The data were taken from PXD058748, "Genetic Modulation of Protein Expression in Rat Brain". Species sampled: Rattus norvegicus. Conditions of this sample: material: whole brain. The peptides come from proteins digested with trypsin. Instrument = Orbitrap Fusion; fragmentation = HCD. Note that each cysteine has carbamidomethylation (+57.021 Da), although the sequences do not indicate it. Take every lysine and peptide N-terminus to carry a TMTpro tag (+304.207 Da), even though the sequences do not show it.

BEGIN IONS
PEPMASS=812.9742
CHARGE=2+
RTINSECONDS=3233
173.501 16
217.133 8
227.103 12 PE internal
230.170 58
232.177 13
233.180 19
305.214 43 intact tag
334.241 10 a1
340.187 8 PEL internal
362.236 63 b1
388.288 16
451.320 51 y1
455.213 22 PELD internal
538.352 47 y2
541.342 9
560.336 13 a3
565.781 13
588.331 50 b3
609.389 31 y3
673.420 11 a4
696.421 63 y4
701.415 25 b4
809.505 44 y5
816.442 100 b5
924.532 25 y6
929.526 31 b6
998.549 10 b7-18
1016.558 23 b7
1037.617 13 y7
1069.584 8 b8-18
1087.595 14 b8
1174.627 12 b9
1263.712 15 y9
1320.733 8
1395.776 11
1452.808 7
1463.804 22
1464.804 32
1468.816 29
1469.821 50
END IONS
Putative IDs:
* GPELDISASK (confidence 99%)
Modifications: only the fixed ones; Elemental formula: C59[13C]14H123N13[15N]4O23; Calculated monoisotopic mass: 1623.9329 Da; Explained intensity: 70%; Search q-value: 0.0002